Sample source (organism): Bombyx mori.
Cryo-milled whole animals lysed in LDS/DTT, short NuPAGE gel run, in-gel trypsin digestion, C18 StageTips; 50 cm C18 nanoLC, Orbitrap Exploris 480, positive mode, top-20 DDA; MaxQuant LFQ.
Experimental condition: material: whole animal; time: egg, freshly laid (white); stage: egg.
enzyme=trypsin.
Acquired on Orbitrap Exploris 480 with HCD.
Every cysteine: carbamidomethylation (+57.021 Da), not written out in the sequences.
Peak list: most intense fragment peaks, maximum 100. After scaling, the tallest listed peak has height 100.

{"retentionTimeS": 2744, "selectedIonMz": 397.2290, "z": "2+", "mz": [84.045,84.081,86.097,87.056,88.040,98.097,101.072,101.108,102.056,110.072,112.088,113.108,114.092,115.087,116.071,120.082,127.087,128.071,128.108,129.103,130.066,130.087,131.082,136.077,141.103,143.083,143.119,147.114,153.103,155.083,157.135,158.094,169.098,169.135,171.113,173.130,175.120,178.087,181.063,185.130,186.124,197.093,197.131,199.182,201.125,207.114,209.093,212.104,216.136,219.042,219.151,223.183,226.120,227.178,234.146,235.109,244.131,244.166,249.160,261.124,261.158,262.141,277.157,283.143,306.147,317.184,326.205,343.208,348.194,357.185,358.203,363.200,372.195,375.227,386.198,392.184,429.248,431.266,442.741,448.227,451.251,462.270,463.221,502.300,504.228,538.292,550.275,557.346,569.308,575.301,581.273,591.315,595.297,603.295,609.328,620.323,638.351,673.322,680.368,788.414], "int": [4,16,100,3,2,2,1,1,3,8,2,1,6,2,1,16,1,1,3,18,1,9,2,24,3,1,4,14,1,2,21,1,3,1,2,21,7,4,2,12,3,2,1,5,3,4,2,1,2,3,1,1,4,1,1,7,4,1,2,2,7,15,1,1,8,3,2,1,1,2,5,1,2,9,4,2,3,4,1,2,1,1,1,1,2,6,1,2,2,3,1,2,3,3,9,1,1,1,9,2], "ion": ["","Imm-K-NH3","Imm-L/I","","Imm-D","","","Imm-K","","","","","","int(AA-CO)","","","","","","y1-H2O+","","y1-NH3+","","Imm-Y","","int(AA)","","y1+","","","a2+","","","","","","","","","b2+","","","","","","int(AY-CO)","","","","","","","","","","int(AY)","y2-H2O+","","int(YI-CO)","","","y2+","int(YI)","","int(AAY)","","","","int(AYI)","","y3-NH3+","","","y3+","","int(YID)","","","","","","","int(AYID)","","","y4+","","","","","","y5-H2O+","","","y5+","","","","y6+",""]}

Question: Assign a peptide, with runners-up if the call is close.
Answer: LAAYIDK, probability 99%

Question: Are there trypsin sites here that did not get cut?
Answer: No.

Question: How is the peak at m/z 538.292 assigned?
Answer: The m/z 538.292 peak is y4+, meaning the last 4 residues (YIDK), charge 1+.